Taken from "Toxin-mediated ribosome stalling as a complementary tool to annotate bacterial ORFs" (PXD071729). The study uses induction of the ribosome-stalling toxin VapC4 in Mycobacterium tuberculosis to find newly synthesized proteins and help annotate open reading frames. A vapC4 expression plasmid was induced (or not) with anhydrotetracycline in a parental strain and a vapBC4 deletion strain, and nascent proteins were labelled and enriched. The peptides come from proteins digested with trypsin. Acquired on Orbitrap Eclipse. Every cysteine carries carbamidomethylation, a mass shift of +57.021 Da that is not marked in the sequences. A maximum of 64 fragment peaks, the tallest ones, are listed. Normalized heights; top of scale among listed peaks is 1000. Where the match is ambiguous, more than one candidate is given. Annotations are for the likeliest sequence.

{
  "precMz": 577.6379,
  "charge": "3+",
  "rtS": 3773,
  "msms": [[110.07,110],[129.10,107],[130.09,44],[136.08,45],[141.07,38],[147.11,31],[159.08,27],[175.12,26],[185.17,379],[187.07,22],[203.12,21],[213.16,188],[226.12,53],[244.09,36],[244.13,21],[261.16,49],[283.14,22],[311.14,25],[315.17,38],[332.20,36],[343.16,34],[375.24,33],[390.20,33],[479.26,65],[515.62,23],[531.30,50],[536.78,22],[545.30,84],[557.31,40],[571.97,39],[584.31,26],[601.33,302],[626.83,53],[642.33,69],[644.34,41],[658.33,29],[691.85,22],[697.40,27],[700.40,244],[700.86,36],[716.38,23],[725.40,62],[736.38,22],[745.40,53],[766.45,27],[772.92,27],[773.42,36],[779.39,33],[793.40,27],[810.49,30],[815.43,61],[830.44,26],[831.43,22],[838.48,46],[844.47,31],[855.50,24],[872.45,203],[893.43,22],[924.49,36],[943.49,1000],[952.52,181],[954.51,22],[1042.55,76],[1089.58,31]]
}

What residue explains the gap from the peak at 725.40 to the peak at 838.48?
The two peaks differ by 113.08; this matches leucine or isoleucine (L/I), residue mass 113.08.

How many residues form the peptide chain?
Peptide length = 15 residues.

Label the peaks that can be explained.
147.11 (y1+ +K), 261.16 (y2+ +N), 332.20 (y3+ +A), 479.26 (y4+ +F), 642.33 (y5+ +Y), 779.39 (y6+ +H), 390.20 (y6++), 893.43 (y7+ +N), 716.38 (y12++), 772.92 (y13++ +L), 515.62 (y13+++), 830.44 (y14++ +D), 187.07 (b2+ +AD), 557.31 (b5+ +LTR), 725.40 (b7+ +PA), 838.48 (b8+ +I), 952.52 (b9+ +N), 1089.58 (b10+ +H), 545.30 (b10++), 626.83 (b11++ +Y), 129.10 (y1-H2O+), 130.09 (y1-NH3+), 244.13 (y2-NH3+), 315.17 (y3-NH3+), 536.78 (b10-NH3++), 691.85 (b12-NH3++), 159.08 (a2+), 697.40 (a7+), 810.49 (a8+), 571.97 (precursor-NH3+++), 110.07 (imm. H), 136.08 (imm. Y), 773.42 (y13++ iso1)

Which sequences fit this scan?
- ADLTRPAINHYFANK, probability 99%
Apparently also in the isolation window: IVAGDVPESLR, 2+, precursor 578.32. Ions: 175.12 (y1+), 213.16 (b2+), 375.24 (y3+), 601.33 (y5+), 700.40 (y6+), 815.43 (y7+), 872.45 (y8+), 943.49 (y9+), 1042.55 (y10+)